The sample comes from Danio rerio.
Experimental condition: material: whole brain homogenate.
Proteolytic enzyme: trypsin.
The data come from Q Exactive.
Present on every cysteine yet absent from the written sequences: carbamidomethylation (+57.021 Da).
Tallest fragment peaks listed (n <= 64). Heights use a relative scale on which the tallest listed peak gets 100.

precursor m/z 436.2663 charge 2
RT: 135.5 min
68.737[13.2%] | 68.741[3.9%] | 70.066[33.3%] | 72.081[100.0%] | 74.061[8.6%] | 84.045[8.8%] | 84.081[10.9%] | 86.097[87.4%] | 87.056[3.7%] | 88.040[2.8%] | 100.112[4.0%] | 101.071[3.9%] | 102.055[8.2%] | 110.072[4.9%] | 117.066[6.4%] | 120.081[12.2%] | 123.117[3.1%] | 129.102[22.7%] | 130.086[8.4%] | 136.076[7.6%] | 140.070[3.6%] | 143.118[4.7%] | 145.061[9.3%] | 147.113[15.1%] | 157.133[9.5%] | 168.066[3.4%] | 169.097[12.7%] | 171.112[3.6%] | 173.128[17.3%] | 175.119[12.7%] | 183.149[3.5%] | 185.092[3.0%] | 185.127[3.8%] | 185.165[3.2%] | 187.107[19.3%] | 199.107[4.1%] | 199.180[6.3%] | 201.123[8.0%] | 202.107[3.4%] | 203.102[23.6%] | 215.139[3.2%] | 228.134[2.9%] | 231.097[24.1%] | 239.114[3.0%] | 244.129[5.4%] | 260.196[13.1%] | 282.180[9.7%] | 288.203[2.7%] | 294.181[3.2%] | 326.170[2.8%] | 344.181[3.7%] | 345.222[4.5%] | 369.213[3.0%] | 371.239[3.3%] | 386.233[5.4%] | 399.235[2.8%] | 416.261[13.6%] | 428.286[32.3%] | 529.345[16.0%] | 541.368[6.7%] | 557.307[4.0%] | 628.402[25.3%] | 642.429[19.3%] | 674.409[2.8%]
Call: SGVSLPALK, very strong, 99%
Mods: none
Precursor error: +0.7 ppm
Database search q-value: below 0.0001
From protein: Histone H1 (zgc:110425, Q503M9)
Residues: 40-48
Order not fixed by the main ion series: S1-G2, P6-A7
Identified fragments:
68.737[13.2%] "?" | 68.741[3.9%] "?" | 70.066[33.3%] "immonium P" | 72.081[100.0%] "immonium V" | 74.061[8.6%] "?" | 84.045[8.8%] "?" | 84.081[10.9%] "immonium K-NH3" | 86.097[87.4%] "immonium L/I" | 87.056[3.7%] "?" | 88.040[2.8%] "?" | 100.112[4.0%] "?" | 101.071[3.9%] "?" | 102.055[8.2%] "?" | 110.072[4.9%] "?" | 117.066[6.4%] "a2" | 120.081[12.2%] "?" | 123.117[3.1%] "?" | 129.102[22.7%] "y1-H2O" | 130.086[8.4%] "y1-NH3" | 136.076[7.6%] "?" | 140.070[3.6%] "?" | 143.118[4.7%] "?" | 145.061[9.3%] "b2" | 147.113[15.1%] "y1" | 157.133[9.5%] "int(AL-CO)" | 168.066[3.4%] "?" | 169.097[12.7%] "int(PA)" | 171.112[3.6%] "?" | 173.128[17.3%] "int(SL-CO)" | 175.119[12.7%] "?" | 183.149[3.5%] "?" | 185.092[3.0%] "?" | 185.127[3.8%] "int(AL)" | 185.165[3.2%] "?" | 187.107[19.3%] "int(VS)" | 199.107[4.1%] "?" | 199.180[6.3%] "?" | 201.123[8.0%] "int(SL)" | 202.107[3.4%] "?" | 203.102[23.6%] "?" | 215.139[3.2%] "?" | 228.134[2.9%] "?" | 231.097[24.1%] "?" | 239.114[3.0%] "?" | 244.129[5.4%] "b3" | 260.196[13.1%] "y2" | 282.180[9.7%] "int(LPA)" | 288.203[2.7%] "?" | 294.181[3.2%] "?" | 326.170[2.8%] "?" | 344.181[3.7%] "?" | 345.222[4.5%] "?" | 369.213[3.0%] "int(SLPA)" | 371.239[3.3%] "?" | 386.233[5.4%] "?" | 399.235[2.8%] "?" | 416.261[13.6%] "?" | 428.286[32.3%] "y4" | 529.345[16.0%] "?" | 541.368[6.7%] "y5" | 557.307[4.0%] "?" | 628.402[25.3%] "y6" | 642.429[19.3%] "?" | 674.409[2.8%] "?"